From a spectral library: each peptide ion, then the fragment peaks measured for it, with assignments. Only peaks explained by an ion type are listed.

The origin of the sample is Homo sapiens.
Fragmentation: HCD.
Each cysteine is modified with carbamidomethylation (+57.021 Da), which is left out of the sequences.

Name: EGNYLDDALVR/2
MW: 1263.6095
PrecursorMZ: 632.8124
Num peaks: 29
136.076 22 imm Y
159.077 1 a2+
169.061 9 b2-H2O+
175.119 15 y1+
187.071 4 b2+
250.118 8 internal-NY-CO
257.161 3 y2-NH3+
274.187 8 y2+
278.112 2 internal-NY
283.103 46 b3-H2O+
301.114 19 b3+
335.134 2 internal-GNY
370.244 1 y3-NH3+
387.270 8 y3+
391.196 1 internal-NYL
415.181 2 internal-LDDA
436.182 7 a4+
446.166 19 b4-H2O+
458.308 27 y4+
464.176 5 b4+
559.250 2 b5-H2O+
573.335 30 y5+
670.347 4 y6-H2O+
688.361 100 y6+
783.435 3 y7-H2O+
801.445 78 y7+
964.509 25 y8+
1078.552 2 y9+
1135.569 1 y10+
ID confidence: firm

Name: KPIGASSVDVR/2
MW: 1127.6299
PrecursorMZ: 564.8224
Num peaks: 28
158.093 2 y1-NH3+
175.119 11 y1+
183.149 14 internal-PI-CO
208.145 1 b2-H2O+
209.128 3 b2-NH3+
211.144 5 internal-PI
226.155 9 b2+
257.161 2 y2-NH3+
268.166 2 internal-PIG
274.187 100 y2+
321.228 11 b3-H2O+
339.201 2 internal-PIGA
339.239 9 b3+
396.257 2 b4+
467.298 4 b5+
500.775 16 y10++
554.326 1 b6+
555.817 17 p-H2O++
575.312 2 y5+
662.347 8 y6+
733.381 6 y7+
790.403 42 y8+
837.441 7 b9-H2O+
838.428 5 b9-NH3+
855.455 41 b9+
903.487 23 y9+
982.529 1 y10-H2O+
1000.541 32 y10+
ID confidence: firm